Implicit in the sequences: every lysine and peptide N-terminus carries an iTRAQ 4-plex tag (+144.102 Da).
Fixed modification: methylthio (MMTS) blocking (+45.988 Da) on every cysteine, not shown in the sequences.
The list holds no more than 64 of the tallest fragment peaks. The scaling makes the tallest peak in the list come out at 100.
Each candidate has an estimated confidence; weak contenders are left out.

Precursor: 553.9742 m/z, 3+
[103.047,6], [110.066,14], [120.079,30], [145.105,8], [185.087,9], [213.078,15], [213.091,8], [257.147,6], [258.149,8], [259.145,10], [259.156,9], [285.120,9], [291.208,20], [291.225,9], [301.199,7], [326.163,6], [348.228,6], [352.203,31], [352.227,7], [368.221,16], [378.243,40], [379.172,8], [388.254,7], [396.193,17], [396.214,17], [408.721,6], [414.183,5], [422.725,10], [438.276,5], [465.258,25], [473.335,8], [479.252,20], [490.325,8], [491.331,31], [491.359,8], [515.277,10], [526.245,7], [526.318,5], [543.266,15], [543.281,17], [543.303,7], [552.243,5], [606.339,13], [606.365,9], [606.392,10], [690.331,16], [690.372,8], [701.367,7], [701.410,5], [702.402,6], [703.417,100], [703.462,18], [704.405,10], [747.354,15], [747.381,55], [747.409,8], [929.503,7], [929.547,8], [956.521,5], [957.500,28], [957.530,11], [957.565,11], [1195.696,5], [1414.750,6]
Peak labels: y2 = 378.243; y3 = 491.331; y4 = 606.365; y5 = 703.417; y5(2+) = 352.203; b1 = 259.156; b2 = 396.214; b3 = 543.281; b5 = 747.381; b7 = 957.500; b7(2+) = 479.252; b3-17 = 526.245; a2 = 368.221; a3 = 515.277; immonium F = 120.079
ID: NHFFGPIPDLSK (prob. 99%)
PTMs: only the fixed ones; Monoisotopic mass: 1658.9024 Da; Precursor error: -1.0 ppm; Matched intensity: 48%; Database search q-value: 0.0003; Precursor neutral mass: 1658.901 Da

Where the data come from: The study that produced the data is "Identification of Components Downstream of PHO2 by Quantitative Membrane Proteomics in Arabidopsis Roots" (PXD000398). In terms of species, the sample is from Arabidopsis thaliana. The study searched for proteins downstream of the ubiquitin-conjugating enzyme PHO2 in Arabidopsis roots. It used iTRAQ-labelled quantitative membrane proteomics, comparing wild type and the pho2 mutant under two phosphate growth conditions, with SCX-fractionated replicate sets. The sample: material: root; fraction: SCX fraction 48. Digestion of the proteins employed trypsin. For these measurements the instrument was TripleTOF 5600.